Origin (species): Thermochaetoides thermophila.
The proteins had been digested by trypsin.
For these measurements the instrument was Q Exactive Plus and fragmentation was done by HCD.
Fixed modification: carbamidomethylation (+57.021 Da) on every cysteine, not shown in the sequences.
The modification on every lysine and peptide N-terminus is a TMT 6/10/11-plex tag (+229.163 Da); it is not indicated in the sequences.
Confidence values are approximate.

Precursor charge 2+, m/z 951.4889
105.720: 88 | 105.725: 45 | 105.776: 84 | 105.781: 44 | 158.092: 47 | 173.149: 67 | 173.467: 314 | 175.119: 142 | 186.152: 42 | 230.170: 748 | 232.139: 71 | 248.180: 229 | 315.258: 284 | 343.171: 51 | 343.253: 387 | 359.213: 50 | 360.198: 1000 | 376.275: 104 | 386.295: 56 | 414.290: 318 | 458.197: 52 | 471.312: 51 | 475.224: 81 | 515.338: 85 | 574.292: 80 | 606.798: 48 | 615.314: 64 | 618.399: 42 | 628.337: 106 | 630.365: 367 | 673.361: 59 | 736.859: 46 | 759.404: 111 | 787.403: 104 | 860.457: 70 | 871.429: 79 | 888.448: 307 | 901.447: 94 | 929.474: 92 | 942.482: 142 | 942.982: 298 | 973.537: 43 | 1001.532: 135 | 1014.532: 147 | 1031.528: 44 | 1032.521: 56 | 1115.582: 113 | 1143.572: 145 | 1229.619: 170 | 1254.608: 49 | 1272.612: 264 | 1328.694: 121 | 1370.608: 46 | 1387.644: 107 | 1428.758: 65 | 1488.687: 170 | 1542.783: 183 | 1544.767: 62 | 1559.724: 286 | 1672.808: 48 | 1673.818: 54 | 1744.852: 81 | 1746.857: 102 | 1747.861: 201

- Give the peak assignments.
  175.119  y1
232.139  y2
360.198  y3
475.224  y4
574.292  y5
673.361  y6
787.403  y7
901.447  y8
1014.532  y9
1143.572  y10
1272.612  y11
1387.644  y12
1488.687  y13
1559.724  y14
343.253  b1
414.290  b2
515.338  b3
630.365  b4
759.404  b5
888.448  b6
1001.532  b7
1115.582  b8
1229.619  b9
1328.694  b10
1542.783  b12
158.092  y1-NH3
343.171  y3-NH3
458.197  y4-NH3
1254.608  y11-H2O
1370.608  y12-NH3
315.258  a1
386.295  a2
860.457  a6
973.537  a7
942.482  precursor-H2O^2
942.982  precursor-NH3^2
230.170  intact tag

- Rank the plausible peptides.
  IATDEELNNVVDQGR (confidence 99%)